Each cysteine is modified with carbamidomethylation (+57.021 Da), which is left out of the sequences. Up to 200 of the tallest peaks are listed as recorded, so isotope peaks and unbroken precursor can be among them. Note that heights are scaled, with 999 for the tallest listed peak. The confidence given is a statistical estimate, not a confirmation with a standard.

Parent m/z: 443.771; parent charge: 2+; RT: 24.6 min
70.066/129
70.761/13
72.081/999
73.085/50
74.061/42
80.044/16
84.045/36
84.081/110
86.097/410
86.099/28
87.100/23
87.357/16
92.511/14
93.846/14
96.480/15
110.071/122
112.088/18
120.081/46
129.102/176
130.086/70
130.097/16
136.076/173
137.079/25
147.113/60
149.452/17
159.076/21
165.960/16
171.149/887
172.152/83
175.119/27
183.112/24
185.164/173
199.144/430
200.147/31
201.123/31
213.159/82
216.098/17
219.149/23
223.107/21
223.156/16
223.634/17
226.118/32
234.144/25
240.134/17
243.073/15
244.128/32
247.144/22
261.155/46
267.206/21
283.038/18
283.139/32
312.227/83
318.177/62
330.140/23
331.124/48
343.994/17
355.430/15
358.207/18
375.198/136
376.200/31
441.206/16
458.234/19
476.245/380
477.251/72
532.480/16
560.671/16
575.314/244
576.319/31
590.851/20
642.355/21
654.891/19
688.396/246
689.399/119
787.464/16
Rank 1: VVIVTGGNK, 0.99
Mods: none
Elemental formula: C39H71N11O12
Explained intensity: 81%
Observed mass: 885.527 Da
Peak identities: 72.08 imm. V, 171.15 a2, 199.14 b2, 86.10 imm. L/I, 476.25 y5, 688.40 y7, 575.31 y6, 129.10 y1-18, 185.16 internal VI-28, 375.20 y4, 689.40 y7 isotope, 84.08 imm. K-17, 172.15 a2 isotope, 312.23 b3, 213.16 internal VI, 477.25 y5 isotope, 130.09 y1-17, 318.18 y3, 147.11 y1, 73.09 imm. V isotope, 261.16 y2, 74.06 imm. T, 244.13 y2-17, 576.32 y6 isotope, 200.15 b2 isotope, 376.20 y4 isotope, 201.12 internal VT, 183.11 internal VT-18, 330.14 internal TGGN, 87.10 imm. L/I isotope, 159.08 internal TG, 458.23 y5-18, 216.10 internal TGG, 787.46 y8

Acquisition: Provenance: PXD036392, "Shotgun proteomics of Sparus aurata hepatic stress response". The sample originates from Sparus aurata. Sample conditions: material: liver; trial: net handling; time: 45 days. Cleavage enzyme: trypsin. Instrument | Q Exactive.